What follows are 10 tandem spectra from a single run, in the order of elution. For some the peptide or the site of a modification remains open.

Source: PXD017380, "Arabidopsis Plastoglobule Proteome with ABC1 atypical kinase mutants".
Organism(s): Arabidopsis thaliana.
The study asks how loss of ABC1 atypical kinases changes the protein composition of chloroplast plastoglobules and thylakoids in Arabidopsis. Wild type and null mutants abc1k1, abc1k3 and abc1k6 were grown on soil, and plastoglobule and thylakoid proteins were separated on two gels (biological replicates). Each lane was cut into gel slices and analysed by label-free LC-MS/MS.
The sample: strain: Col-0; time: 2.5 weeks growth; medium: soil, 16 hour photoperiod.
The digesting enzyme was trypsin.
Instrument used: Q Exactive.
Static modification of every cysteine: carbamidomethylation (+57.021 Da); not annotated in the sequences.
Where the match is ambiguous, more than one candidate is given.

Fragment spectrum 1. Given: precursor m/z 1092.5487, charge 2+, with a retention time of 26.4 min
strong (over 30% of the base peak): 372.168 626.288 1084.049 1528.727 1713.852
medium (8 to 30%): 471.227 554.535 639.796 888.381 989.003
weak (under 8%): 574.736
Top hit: AHYVGKLENGKVFDSSYNR - 0.90
PTMs: none
Calculated monoisotopic mass: 2183.0760 Da
Cleavages seen: 5 of 18
Neutral mass: 2183.083 Da
Peak identities: 372.17 is b3 | 471.23 is b4 | 626.29 is y5 | 888.38 is y7 | 1528.73 is y13 | 1713.85 is y15

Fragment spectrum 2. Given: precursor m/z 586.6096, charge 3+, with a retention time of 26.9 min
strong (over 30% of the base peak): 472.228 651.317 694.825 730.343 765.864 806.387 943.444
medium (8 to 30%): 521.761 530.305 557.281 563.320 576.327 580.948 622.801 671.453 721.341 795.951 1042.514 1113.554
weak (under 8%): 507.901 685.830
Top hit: [Acetyl]-ANAASGMAVHDDCKLR - 0.99
PTMs: acetylation on the N-terminus
Calculated monoisotopic mass: 1756.7985 Da
Cleavages seen: 10 of 15
Neutral mass: 1756.807 Da
Peak identities: 472.23 is y7^2+ | 521.76 is y8^2+ | 557.28 is y9^2+ | 576.33 is y4 | 622.80 is y10^2+ | 651.32 is y11^2+ | 685.83 is y12-18^2+ | 694.83 is y12^2+ | 721.34 is y13-18^2+ | 730.34 is y13^2+ | 765.86 is y14^2+ | 806.39 is y6 | 943.44 is y7 | 1042.51 is y8 | 1113.55 is y9

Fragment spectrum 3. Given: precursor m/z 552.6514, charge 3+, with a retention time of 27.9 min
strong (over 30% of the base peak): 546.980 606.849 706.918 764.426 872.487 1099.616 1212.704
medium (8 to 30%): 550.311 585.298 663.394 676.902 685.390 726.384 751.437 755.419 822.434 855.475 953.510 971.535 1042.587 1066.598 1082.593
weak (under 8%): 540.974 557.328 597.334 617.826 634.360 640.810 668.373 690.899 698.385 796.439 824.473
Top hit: KDSIIGAVPRETLEK - 0.99
PTMs: none
Calculated monoisotopic mass: 1654.9254 Da
Cleavages seen: 11 of 14
Neutral mass: 1654.932 Da
Peak identities: 546.98 is prec-17^3+ | 550.31 is y10^2+ | 557.33 is b5 | 597.33 is int(PRETL) | 606.85 is y11^2+ | 634.36 is b12^2+ | 663.39 is y12^2+ | 685.39 is b7 | 690.90 is b13^2+ | 706.92 is y13^2+ | 726.38 is int(PRETLE) | 755.42 is b14^2+ | 764.43 is y14^2+ | 872.49 is y7 | 1042.59 is y9 | 1082.59 is y10-17 | 1099.62 is y10 | 1212.70 is y11

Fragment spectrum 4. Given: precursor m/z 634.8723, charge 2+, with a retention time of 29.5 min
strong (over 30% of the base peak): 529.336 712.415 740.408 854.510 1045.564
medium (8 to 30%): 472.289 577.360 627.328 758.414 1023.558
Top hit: DRAGNLIPVSVK - 0.85
PTMs: none
Calculated monoisotopic mass: 1267.7248 Da
Cleavages seen: 4 of 11
Neutral mass: 1267.730 Da
Peak identities: 529.34 is y5 | 577.36 is y11^2+ | 627.33 is b6 | 712.42 is a7 | 740.41 is b7 | 1023.56 is b10

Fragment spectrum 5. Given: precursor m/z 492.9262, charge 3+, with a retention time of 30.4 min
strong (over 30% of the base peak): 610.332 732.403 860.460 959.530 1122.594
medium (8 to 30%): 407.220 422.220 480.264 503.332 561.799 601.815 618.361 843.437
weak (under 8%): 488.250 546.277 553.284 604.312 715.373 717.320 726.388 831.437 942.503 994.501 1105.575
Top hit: AWPYVQNDLRSK - 0.99
PTMs: none
Calculated monoisotopic mass: 1475.7521 Da
Cleavages seen: 7 of 11
Neutral mass: 1475.757 Da
Peak identities: 407.22 is y10^3+ | 422.22 is y7-17^2+ | 480.26 is y8^2+ | 488.25 is int(PYVQ) | 503.33 is y4 | 546.28 is int(WPYV) | 553.28 is y9-17^2+ | 561.80 is y9^2+ | 601.82 is y10-17^2+ | 610.33 is y10^2+ | 618.36 is y5 | 715.37 is y6-17 | 717.32 is int(PYVQND) | 732.40 is y6 | 843.44 is y7-17 | 860.46 is y7 | 942.50 is y8-17 | 959.53 is y8 | 1105.58 is y9-17 | 1122.59 is y9

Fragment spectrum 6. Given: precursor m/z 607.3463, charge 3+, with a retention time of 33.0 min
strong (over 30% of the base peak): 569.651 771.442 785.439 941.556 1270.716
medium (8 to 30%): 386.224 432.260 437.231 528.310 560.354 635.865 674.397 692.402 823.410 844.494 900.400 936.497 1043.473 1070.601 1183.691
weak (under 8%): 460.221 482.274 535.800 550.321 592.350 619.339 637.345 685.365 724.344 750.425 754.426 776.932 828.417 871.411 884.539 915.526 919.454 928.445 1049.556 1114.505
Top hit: IHWISLEGLPNKGTVR - 0.99
PTMs: none
Calculated monoisotopic mass: 1819.0105 Da
Cleavages seen: 12 of 15
Neutral mass: 1819.017 Da
Peak identities: 386.22 is y7^2+ | 432.26 is y4 | 437.23 is b3 | 535.80 is y10^2+ | 550.32 is b4 | 560.35 is y5 | 569.65 is y15^3+ | 592.35 is y11^2+ | 619.34 is b5-18 | 635.87 is y12^2+ | 637.35 is b5 | 674.40 is y6 | 692.40 is y13^2+ | 750.43 is b6 | 754.43 is y7-17 | 771.44 is y7 | 776.93 is y14-17^2+ | 785.44 is y14^2+ | 884.54 is y8 | 936.50 is b8 | 941.56 is y9 | 1070.60 is y10 | 1183.69 is y11 | 1270.72 is y12

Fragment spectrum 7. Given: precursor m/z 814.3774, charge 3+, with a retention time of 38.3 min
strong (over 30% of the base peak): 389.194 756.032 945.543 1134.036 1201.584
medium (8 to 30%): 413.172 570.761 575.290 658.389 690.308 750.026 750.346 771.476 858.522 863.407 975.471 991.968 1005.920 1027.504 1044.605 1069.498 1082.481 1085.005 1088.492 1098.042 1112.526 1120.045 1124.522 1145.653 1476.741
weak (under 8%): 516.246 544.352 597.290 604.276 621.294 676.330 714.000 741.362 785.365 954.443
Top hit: not identified
Neutral mass: 2440.110 Da

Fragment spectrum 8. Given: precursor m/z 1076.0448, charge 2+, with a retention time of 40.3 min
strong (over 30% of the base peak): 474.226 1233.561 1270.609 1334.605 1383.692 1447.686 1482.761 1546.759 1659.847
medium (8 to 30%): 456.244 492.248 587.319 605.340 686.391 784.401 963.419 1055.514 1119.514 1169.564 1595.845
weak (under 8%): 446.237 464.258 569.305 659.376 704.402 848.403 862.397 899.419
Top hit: SFGSLIVLTNGVDM[Oxidation]NLPSDR - 0.99
PTMs: oxidation on M14
Calculated monoisotopic mass: 2150.0678 Da
Cleavages seen: 10 of 19
Neutral mass: 2150.075 Da
Peak identities: 474.23 is y4 | 492.25 is b5 | 569.31 is y5-18 | 587.32 is y5 | 605.34 is b6 | 686.39 is b7-18 | 704.40 is b7 | 784.40 is y7-64 | 848.40 is y7 | 963.42 is y8 | 1055.51 is y10-64 | 1119.51 is y10 | 1169.56 is y11-64 | 1233.56 is y11 | 1270.61 is y12-64 | 1334.61 is y12 | 1383.69 is y13-64 | 1447.69 is y13 | 1482.76 is y14-64 | 1546.76 is y14 | 1595.85 is y15-64 | 1659.85 is y15

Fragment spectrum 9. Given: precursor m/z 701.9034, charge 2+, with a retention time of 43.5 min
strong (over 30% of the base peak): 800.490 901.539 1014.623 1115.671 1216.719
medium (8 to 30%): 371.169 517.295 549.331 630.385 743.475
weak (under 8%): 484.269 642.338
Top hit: WTTLTGLLEQLK - 0.99
PTMs: none
Calculated monoisotopic mass: 1401.7868 Da
Cleavages seen: 8 of 11
Neutral mass: 1401.792 Da
Peak identities: 371.17 is b3-18 | 517.30 is y4 | 549.33 is y10-18^2+ | 630.39 is y5 | 743.48 is y6 | 800.49 is y7 | 901.54 is y8 | 1014.62 is y9 | 1115.67 is y10 | 1216.72 is y11

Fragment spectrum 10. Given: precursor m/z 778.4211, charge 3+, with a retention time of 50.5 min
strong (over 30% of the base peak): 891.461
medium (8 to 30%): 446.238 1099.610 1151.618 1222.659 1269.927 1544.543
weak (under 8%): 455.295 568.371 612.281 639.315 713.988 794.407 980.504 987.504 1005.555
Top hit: no peptide assigned
Neutral mass: 2332.241 Da